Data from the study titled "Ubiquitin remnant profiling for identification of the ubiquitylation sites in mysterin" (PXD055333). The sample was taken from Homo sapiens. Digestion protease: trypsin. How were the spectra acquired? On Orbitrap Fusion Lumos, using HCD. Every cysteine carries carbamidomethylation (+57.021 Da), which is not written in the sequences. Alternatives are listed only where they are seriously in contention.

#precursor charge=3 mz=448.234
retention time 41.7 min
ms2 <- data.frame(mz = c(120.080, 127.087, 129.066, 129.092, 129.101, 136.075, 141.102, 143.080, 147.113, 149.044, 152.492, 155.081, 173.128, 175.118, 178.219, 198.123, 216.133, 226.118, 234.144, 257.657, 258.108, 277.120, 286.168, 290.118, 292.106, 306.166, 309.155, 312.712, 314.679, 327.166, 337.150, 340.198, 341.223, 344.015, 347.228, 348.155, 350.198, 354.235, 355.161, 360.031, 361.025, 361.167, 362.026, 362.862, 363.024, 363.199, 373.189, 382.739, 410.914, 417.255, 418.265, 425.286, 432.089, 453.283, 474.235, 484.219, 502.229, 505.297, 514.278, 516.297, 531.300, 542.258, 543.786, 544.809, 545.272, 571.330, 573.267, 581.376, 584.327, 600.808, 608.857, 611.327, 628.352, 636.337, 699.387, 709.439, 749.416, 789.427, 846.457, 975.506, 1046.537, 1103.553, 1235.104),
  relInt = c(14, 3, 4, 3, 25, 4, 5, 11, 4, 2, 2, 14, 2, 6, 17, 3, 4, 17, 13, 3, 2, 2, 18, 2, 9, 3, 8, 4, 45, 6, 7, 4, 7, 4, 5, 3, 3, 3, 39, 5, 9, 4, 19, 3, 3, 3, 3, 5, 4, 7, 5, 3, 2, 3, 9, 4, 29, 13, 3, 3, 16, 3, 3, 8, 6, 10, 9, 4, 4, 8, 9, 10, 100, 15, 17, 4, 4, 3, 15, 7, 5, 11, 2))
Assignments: 120.08 is F immonium, 127.09 is internal PG-CO, 129.07 is internal GA, 143.08 is b2, 155.08 is internal PG, 175.12 is y1, 226.12 is internal APG, 258.11 is internal GAE, 277.12 is internal EF, 306.17 is y4-NH3^2, 314.68 is y4^2, 348.16 is internal AEF, 350.20 is y5^2, 355.16 is internal PGAE, 417.26 is y2, 502.23 is internal PGAEF, 514.28 is y3-NH3, 531.30 is y3, 573.27 is internal PGAEFA, 600.81 is y10^2, 611.33 is y4-NH3, 628.35 is y4, 699.39 is y5, 846.46 is y6, 975.51 is y7, 1046.54 is y8, 1103.55 is y9
Hits:
1. AAPGAEFAPNK[+114.0429]R - 99%
Mods: a diglycine remnant of ubiquitin on K11
Calculated mass: 1341.6789 Da
Cleavages seen: 10 of 11
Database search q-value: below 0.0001
Taxon: Homo sapiens
Precursor neutral mass: 1341.680 Da
Residues the ladder does not order: none